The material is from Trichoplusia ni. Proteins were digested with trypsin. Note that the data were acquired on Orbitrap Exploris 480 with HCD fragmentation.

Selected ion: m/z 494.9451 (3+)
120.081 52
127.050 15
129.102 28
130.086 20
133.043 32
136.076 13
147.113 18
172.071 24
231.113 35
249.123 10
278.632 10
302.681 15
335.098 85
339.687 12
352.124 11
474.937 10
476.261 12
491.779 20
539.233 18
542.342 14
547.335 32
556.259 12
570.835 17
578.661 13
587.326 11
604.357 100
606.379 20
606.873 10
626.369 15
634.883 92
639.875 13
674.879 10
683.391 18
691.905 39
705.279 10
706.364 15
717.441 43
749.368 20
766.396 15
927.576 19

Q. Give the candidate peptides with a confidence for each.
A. [+43.0058]-GNGQRPLLGPRFK - highly likely, 90%

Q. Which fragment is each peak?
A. 120.081 -> immonium F | 129.102 -> y1-18 | 130.086 -> y1-17 | 147.113 -> y1 | 172.071 -> int(NG) | 278.632 -> b5^2 | 302.681 -> y5^2 | 539.233 -> b5-17 | 542.342 -> y9^2 | 547.335 -> y4 | 556.259 -> b5 | 587.326 -> y5-17 | 604.357 -> y5 | 626.369 -> y11-17^2 | 634.883 -> y11^2 | 683.391 -> y12-17^2 | 691.905 -> y12^2 | 717.441 -> y6 | 749.368 -> b7-17 | 766.396 -> b7 | 927.576 -> y8